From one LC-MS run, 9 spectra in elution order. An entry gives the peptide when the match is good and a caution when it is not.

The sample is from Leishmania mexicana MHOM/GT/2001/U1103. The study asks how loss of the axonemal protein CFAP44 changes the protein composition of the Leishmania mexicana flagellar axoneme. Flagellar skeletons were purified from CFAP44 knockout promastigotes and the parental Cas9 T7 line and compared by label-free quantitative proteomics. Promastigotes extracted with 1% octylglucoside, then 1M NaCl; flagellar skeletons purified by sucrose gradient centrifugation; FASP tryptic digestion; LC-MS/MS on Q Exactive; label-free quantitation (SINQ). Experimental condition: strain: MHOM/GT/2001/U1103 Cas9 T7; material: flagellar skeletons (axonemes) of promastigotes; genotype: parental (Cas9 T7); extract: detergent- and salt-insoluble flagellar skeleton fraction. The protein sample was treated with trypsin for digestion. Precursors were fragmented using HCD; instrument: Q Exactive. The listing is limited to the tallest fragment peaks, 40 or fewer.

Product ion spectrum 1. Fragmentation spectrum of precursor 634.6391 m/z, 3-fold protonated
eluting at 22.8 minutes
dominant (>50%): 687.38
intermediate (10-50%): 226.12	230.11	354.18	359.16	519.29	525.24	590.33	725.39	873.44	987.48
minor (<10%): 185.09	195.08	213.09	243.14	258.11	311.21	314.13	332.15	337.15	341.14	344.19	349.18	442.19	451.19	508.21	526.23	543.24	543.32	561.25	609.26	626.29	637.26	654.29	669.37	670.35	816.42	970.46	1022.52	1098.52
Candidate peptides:
- TQETTPQQNGEPAGLSSR isolated at M+1 (0.95)
Modifications: none | Matched intensity: 77% | From protein: Flagellum targeting protein kharon1 (LMXM_36_5850, E9AU20) | Precursor neutral mass: 1900.895 Da (M+1 peak) | Order not shown by the fragments: T1-Q2, P6-Q8, G14-L15, S16-R18
Fragment matches: b2-NH3 (213.09); internal PQ (226.12); b2 (230.11); internal QE (258.11); y3-NH3 (332.15); b3-H2O (341.14); y7 2+ (344.19); y3 (349.18); internal PQQ (354.18); b3 (359.16); b4-H2O (442.19); y5 (519.29); b5-H2O (543.24); b5 (561.25); y6 (590.33); internal PQQNGE (654.29); y7-H2O (669.37); y7-NH3 (670.35); y7 (687.38); y8 (816.42); y9 (873.44); y10-NH3 (970.46); y10 (987.48); y11-NH3 (1098.52)

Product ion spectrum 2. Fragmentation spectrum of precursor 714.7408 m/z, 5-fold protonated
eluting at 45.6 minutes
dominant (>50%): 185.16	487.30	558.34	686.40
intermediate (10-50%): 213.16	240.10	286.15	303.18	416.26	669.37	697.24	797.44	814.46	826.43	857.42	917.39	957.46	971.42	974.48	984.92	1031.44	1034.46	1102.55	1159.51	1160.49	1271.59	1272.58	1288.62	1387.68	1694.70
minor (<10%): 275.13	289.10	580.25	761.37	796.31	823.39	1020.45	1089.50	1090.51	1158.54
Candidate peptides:
- VISTEENREANQLFC[+57.0215]DHHVWQC[+57.0215]QQAALQR isolated at M+2 (0.80)
- another sequence or form (0.20)
Precursor neutral mass: 3568.668 Da (M+2 peak)
Fragment matches: a2 (185.16); b2 (213.16); internal HH (275.13); y2-NH3 (286.15); internal QC[+57.0215] (289.10); y2 (303.18); y3 (416.26); y4 (487.30); y5 (558.34); y6-NH3 (669.37); y6 (686.40); y7 (814.46); y8-NH3 (957.46); y8 (974.48); y9 (1102.55); y10-NH3 (1271.59); y10-NH3 M+1 (1272.58); y10 (1288.62); y11 (1387.68)

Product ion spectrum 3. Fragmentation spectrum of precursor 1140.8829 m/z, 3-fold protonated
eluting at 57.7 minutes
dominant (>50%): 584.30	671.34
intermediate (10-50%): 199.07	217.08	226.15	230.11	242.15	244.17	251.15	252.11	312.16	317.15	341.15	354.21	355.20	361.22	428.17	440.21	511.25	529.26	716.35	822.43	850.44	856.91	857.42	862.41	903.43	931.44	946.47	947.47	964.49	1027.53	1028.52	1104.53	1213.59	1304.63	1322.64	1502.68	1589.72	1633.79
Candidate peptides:
- ESIQALAHNPSSSHLASVSSSDWGIWSPDQPK isolated at M+2 (0.90)
Modifications: none | Matched intensity: 79% | From protein: Intraflagellar transport protein 122 homolog (LMXM_36_1000, E9ASM0) | Precursor neutral mass: 3419.627 Da (M+2 peak) | Order not shown by the fragments: E1-S2, I3-A5, L6-H8, P10-S13, H14-V18, S20-D22, G24-I25, P28-Q30, P31-K32
Fragment matches: b2-H2O (199.07); b2 (217.08); y2-H2O (226.15); internal IQ (242.15); y2 (244.17); internal HL (251.15); internal HN (252.11); b3-H2O (312.16); internal PDQ (341.15); y3-H2O (354.21); y3-NH3 (355.20); internal SPDQ (428.17); b4-H2O (440.21); b5-H2O (511.25); b5 (529.26); y5 (584.30); y6 (671.34); b8 (850.44); b17-H2O 2+ (856.91); y7 (857.42); b9-H2O (946.47); b9-NH3 (947.47); b9 (964.49); y9 (1027.53); y10 (1213.59); b13-H2O (1304.63); b13 (1322.64); y13 (1502.68); y14 (1589.72)

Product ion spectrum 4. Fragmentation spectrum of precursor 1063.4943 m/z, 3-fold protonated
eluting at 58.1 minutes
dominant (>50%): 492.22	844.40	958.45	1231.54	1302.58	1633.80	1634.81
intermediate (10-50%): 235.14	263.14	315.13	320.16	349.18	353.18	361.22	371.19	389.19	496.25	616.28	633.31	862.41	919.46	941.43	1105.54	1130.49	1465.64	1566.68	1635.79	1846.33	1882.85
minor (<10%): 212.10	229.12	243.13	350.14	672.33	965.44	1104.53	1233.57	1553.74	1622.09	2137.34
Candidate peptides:
- VYGEQLM[+15.9949]QLEVSDITYATGDNPNHFSSR isolated at M+1 (0.98)
Modifications: oxidation on M7 | Matched intensity: 59% | From protein: Uncharacterized protein (LMXM_34_5080, E9B734) | Precursor neutral mass: 3187.461 Da (M+1 peak) | Order not shown by the fragments: V1-Y2, E4-Q8, L9-I14, G19-D20, P22-N23, S26-R28
Fragment matches: internal NP (212.10); internal EV (229.12); a2 (235.14); internal LE (243.13); b2 (263.14); internal GEQ (315.13); b3 (320.16); y3 (349.18); internal YGE (350.14); internal EQL-H2O (353.18); internal EQL (371.19); internal QLM[+15.9949] (389.19); y4 (496.25); y11 2+ (616.28); y5 (633.31); b6-H2O (672.33); y7 (844.40); y8 (958.45); b8 (965.44); y10 (1130.49); y11 (1231.54); y12 (1302.58); y13 (1465.64); y14 (1566.68)

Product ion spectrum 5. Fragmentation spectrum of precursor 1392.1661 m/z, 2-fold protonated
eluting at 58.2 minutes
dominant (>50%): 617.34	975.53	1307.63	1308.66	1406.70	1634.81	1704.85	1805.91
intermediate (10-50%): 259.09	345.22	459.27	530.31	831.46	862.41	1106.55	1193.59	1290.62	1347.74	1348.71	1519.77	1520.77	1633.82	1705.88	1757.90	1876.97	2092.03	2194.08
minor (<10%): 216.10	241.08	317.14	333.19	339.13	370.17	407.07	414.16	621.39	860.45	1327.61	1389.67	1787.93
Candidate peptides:
- SASTDGATNTATANLVNSMGSTISANAVR isolated at M+1 (0.80)
- SASTDGATN[+0.9840]TATANLVNSMGSTISANAVR (0.20)
Deamidation and a 13C precursor both add about 1 Da.
From protein: Ankyrin repeat protein (LMXM_05_0640, E9AKH0) | Precursor neutral mass: 2782.318 Da (M+1 peak)
Fragment matches, assuming the first: internal TN (216.10); internal TNT (317.14); y3 (345.22); y4 (459.27); y5 (530.31); y6 (617.34); y8 (831.46); y10 (975.53); y11 (1106.55); y12 (1193.59); y13-NH3 (1290.62); y13 (1307.63); y14-NH3 (1389.67); y14 (1406.70); y15 (1519.77); y15 M+1 (1520.77); y16 (1633.82); y17 (1704.85); y18-H2O (1787.93); y18 (1805.91); y19 (1876.97); y21 (2092.03)

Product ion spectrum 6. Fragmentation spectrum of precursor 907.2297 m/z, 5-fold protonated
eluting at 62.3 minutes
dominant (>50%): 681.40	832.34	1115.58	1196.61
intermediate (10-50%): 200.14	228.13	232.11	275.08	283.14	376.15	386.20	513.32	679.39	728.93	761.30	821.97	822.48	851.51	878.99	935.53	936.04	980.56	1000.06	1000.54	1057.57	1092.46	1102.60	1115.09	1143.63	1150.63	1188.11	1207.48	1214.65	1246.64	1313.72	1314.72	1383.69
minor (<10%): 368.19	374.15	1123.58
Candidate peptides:
- ATYQHC[+57.0215]APYDETTNINC[+57.0215]VYDDELNWVVRPNQHLPQIR isolated at M+2 (0.75)
- ATYQHC[+57.0215]APYDETTNIN[+0.9840]C[+57.0215]VYDDELNWVVRPNQHLPQIR isolated at M+1 (0.10)
- another sequence or form (0.15)
Deamidation and a 13C precursor both add about 1 Da.
From protein: Sperm-tail PG-rich repeat (LMXM_34_0430, E9B5S9) | Precursor neutral mass: 4531.112 Da (M+2 peak)
Fragment matches, assuming the first: internal NI-CO (200.14); internal NI (228.13); internal NC[+57.0215] (275.08); internal NC[+57.0215]V (374.15); y4 (513.32); y11 2+ (679.39); y12 2+ (728.93); b6 (761.30); y13 2+ (821.97); b7 (832.34); y14 2+ (878.99); y15 2+ (935.53); y15 2+ M+1 (936.04); y16 2+ (1000.06); y17 2+ (1057.57); b9 (1092.46); y9 (1102.60); y18 2+ (1115.09); y18 2+ M+1 (1115.58); y19-NH3 2+ (1188.11); y19 2+ (1196.61); b10 (1207.48)

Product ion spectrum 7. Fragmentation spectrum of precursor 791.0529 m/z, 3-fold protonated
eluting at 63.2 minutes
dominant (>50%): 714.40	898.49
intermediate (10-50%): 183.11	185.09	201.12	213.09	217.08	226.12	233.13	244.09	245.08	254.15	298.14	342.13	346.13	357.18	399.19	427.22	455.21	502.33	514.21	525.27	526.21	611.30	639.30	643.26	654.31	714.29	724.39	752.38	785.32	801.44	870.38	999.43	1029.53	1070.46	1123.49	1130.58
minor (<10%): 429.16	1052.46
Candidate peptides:
- QDLPAETDEAAVTMPSPDEILK isolated at M+1 (0.99)
Modifications: none | Matched intensity: 85% | From protein: Radial spokehead-like protein (LMXM_07_0930, E9ALB0) | Precursor neutral mass: 2370.137 Da (M+1 peak) | Order not shown by the fragments: Q1-D2, P4-A5, T7-D8, A11-V12, P17-D18, E19-K22
Fragment matches: internal VT-H2O (183.11); internal PS (185.09); internal VT (201.12); internal PD (213.09); internal TD (217.08); b2 (244.09); internal DE (245.08); internal PAE (298.14); internal PDE (342.13); internal ETD (346.13); b3 (357.18); internal PAET (399.19); internal SPDE (429.16); internal PDEI (455.21); y4 (502.33); internal PAETD (514.21); b5 (525.27); internal PSPDE (526.21); internal PSPDEI (639.30); internal PAETDE (643.26); b6 (654.31); y6 (714.40); y7 (801.44); b8 (870.38); y8 (898.49); b9 (999.43); y9 (1029.53); b10-H2O (1052.46); b10 (1070.46); b11-H2O (1123.49); y10 (1130.58)

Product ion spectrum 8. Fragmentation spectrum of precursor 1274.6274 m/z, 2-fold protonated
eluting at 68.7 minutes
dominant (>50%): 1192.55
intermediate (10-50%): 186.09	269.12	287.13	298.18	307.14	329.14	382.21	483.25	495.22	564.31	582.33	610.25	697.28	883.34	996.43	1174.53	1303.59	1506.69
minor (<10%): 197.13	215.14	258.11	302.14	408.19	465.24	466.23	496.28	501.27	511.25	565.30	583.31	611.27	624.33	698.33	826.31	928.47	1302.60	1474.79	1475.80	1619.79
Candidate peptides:
- NATLTVQEALWQPVLGESDSTC[+57.0215]K isolated at M+1 (0.99)
Modifications: carbamidomethylation on C22 | Matched intensity: 81% | From protein: Paraflagellar rod component (LMXM_36_4780, E9ATR2) | Precursor neutral mass: 2547.240 Da (M+1 peak) | Order not shown by the fragments: N1-A2, L4-T5, V6-A9, W11-Q12, P13-V14, G16-E17, C22-K23
Fragment matches: b2 (186.09); internal PV (197.13); internal TL (215.14); internal QE (258.11); b3-H2O (269.12); b3 (287.13); y2 (307.14); internal QEA (329.14); b4-H2O (382.21); y3 (408.19); b5-H2O (483.25); y4 (495.22); b5 (501.27); b6-H2O (582.33); b6-NH3 (583.31); y5 (610.25); y6 (697.28); y8 (883.34); b9 (928.47); y9 (996.43); y11-H2O (1174.53); y11 (1192.55); y12-H2O (1302.60); y12-NH3 (1303.59); y13 (1506.69)

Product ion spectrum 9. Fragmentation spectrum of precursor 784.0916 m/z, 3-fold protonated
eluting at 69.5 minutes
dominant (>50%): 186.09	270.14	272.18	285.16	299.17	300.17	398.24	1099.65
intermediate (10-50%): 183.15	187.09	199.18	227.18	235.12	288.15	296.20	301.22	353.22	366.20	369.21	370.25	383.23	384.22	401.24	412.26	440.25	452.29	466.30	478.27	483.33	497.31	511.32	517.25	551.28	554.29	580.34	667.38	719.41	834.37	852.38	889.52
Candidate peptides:
- IWVTSEPHNSVPIGLLQMSIK isolated at M+1 (0.60)
- IWVTSEPHN[+0.9840]SVPIGLLQMSIK (0.20)
- another sequence or form (0.20)
Deamidation and a 13C precursor both add about 1 Da.
Precursor neutral mass: 2349.253 Da (M+1 peak)
Fragment matches, assuming the first: internal VTS-H2O (270.14); a2 (272.18); internal VTS (288.15); b2 (300.17); internal GLLQ (412.26); y4 (478.27); y6 (719.41); y8 (889.52); y10 (1099.65)